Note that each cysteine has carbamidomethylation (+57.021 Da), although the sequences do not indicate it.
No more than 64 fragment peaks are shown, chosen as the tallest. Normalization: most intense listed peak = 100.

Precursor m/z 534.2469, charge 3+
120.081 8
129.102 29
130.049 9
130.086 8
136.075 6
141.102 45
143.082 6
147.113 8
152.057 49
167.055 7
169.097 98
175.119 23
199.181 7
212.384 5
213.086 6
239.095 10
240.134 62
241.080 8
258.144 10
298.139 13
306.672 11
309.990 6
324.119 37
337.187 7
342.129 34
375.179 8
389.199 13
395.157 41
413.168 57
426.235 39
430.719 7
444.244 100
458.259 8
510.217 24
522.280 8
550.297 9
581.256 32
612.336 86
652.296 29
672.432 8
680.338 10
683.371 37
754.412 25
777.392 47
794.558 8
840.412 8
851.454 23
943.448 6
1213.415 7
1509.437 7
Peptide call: [Acetyl]-SET[Phospho]APAAPAAPAPAEK
ID confidence: toss-up
Could also be: [Acetyl]-S[Phospho]ETAPAAPAAPAPAEK - toss-up
These differ only in where the modification sits.
From protein: Histone H1.4 (H1-4, P10412)
Neutral mass: 1599.719 Da
Ion assignments for the leading candidate:
120.081 8 n/a
129.102 29 y1-18
130.049 9 b1
130.086 8 y1-17
136.075 6 n/a
141.102 45 int(AP-28)
143.082 6 int(AA)
147.113 8 y1
152.057 49 n/a
167.055 7 n/a
169.097 98 int(AP)
175.119 23 n/a
199.181 7 n/a
212.384 5 n/a
213.086 6 n/a
239.095 10 n/a
240.134 62 int(APA)
241.080 8 b2-18
258.144 10 y5(2+)
298.139 13 int(PAE)
306.672 11 y6(2+)
309.990 6 n/a
324.119 37 n/a
337.187 7 int(PAAP)
342.129 34 b3-98
375.179 8 n/a
389.199 13 n/a
395.157 41 n/a
413.168 57 b4-98
426.235 39 y9(2+)
430.719 7 n/a
444.244 100 y4
458.259 8 n/a
510.217 24 b5-98
522.280 8 n/a
550.297 9 n/a
581.256 32 b6-98
612.336 86 y6
652.296 29 b7-98
672.432 8 n/a
680.338 10 n/a
683.371 37 y7
754.412 25 y8
777.392 47 n/a
794.558 8 n/a
840.412 8 n/a
851.454 23 y9
943.448 6 n/a
1213.415 7 n/a
1509.437 7 n/a

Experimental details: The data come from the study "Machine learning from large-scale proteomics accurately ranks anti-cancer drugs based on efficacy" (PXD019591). Species sampled: Homo sapiens. Experimental condition: material: cancer cell line. Proteins were subjected to digestion with trypsin. Tandem mass spectra were obtained on Q Exactive Plus by means of HCD fragmentation.